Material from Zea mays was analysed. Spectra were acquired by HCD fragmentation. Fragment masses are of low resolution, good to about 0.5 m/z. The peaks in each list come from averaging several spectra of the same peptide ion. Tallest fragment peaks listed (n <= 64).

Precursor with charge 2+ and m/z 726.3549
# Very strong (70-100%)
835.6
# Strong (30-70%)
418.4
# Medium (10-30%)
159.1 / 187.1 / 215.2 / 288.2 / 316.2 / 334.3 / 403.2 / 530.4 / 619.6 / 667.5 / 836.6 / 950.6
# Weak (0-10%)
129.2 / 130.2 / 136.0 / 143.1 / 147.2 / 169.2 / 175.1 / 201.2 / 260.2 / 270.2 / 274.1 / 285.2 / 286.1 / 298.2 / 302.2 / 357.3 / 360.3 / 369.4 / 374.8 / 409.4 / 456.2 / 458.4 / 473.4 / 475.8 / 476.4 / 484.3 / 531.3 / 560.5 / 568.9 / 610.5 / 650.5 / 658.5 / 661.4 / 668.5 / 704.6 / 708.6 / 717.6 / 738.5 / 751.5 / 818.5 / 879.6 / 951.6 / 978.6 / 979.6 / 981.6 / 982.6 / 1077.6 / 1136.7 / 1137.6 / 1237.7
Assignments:
y8 835.6
y8 2+ 418.4
y8 13C 836.6
a2 187.1
y9 950.6
y5 530.4
immonium W 159.1
y11 2+ 619.6
b2 215.2
y6 2+ 334.3
y6 667.5
b3 316.2
a3 288.2
y9 13C 951.6
y10 1136.7
y7 738.5
y10 2+ 568.9
y1 175.1
y9 2+ 475.8
b3-H2O 298.2
y5 13C 531.3
b4-H2O 484.3
y8-NH3 818.5
y11 1237.7
y6 13C 668.5
y4 473.4
y10 13C 1137.6
y6-NH3 650.5
y3 360.3
Peptide call: DVTWDPAHGLNAR - confident, 99%
Elemental formula: C63H94N20O20 | Intensity explained: 71% | Backbone bonds with an ion: 10 of 12 | Order taken from the database: D1-V2, N11-A12